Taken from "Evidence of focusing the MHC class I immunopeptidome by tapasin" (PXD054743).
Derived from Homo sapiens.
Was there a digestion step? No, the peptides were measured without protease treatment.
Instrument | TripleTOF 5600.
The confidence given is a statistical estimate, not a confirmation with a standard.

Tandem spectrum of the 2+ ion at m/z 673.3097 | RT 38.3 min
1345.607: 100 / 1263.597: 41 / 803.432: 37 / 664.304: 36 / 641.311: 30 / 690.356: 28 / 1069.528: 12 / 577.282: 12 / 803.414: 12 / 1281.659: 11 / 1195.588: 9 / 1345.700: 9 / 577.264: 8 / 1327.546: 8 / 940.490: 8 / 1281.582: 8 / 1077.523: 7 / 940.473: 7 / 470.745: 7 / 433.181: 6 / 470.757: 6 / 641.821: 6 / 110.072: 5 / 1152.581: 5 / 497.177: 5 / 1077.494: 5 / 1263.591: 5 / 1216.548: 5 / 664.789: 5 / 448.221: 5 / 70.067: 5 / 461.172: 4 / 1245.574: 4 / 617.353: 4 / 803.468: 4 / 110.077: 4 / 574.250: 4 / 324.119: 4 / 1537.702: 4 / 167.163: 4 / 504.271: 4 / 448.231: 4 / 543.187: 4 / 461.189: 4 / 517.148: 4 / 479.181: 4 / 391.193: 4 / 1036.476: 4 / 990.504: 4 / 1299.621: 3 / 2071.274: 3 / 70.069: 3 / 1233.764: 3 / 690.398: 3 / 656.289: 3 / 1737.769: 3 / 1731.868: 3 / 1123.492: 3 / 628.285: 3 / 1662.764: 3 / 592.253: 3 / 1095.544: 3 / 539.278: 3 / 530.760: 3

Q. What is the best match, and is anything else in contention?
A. EM(+15.99)EHLLERSW
ID confidence: 0.99
Could also be: nothing close

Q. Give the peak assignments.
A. parent = 1345.607 | y6 = 803.432 | parent-H2O^2+ = 664.304 | parent-CH4SO^2+ = 641.311 | y5 = 690.356 | y8 = 1069.528 | y4 = 577.264 | y7 = 940.490 | b9-CH4SO = 1077.523 | y7^2+ = 470.757 | Imm-H = 110.072 | y9 = 1216.548 | parent-NH3^2+ = 664.789 | y3 = 448.231 | b4 = 543.187 | b8-H2O = 1036.476 | b9-H2O = 1123.492

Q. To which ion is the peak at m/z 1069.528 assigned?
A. The signal at m/z 1069.528 is annotated y8: the last 8 residues (EHLLERSW), charge 1+.

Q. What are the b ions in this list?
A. b4.

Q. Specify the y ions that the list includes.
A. y3, y4, y5, y6, y7, y8 and y9.